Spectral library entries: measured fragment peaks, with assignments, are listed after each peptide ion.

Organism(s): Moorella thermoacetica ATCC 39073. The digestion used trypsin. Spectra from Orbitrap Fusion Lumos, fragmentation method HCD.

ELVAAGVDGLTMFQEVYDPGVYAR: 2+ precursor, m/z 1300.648
(110.071, 2)
(120.081, 3) [imm(F)]
(129.102, 2)
(136.076, 2) [imm(Y)]
(171.112, 4) [int. VA]
(175.120, 9) [y1]
(178.243, 23)
(183.148, 3)
(197.128, 5)
(201.125, 2) [int. EV-CO]
(211.144, 2)
(215.139, 7) [a2]
(225.124, 3) [b2-H2O]
(226.120, 4)
(229.118, 2) [int. EV]
(242.150, 5) [int. VAA]
(243.133, 10) [b2]
(246.155, 3) [y2]
(251.351, 2)
(261.161, 2)
(272.124, 2) [int. GVD]
(284.196, 2) [int. LVA]
(286.138, 2) [int. DGL]
(299.170, 2) [int. VAAG]
(300.155, 5)
(310.212, 3)
(324.192, 6) [b3-H2O]
(342.201, 6) [b3]
(343.161, 4) [int. AGVD]
(371.195, 3)
(395.228, 4) [b4-H2O]
(409.219, 3) [y3]
(411.226, 2)
(413.238, 4) [b4]
(439.259, 3)
(466.263, 2) [b5-H2O]
(470.262, 2)
(484.276, 2) [b5]
(513.304, 2) [a6]
(523.290, 3) [b6-H2O]
(541.302, 6) [b6]
(546.265, 2)
(620.062, 2)
(645.334, 3) [y6-NH3]
(662.363, 100) [y6]
(770.905, 2)
(777.380, 3) [y7]
(866.440, 2)
(940.453, 5) [y8]
(1039.522, 5) [y9]
(1052.455, 2)
(1088.540, 7)
(1101.552, 2)
(1168.557, 4) [y10]
(1279.627, 3)
(1296.608, 3) [y11]
(1443.312, 2)
(1443.691, 6) [y12]
(1574.746, 5) [y13]
(1661.760, 4)
(1675.737, 8)
(1676.788, 5)
(1845.880, 5) [y16]
(1961.933, 4)
Probability: 0.90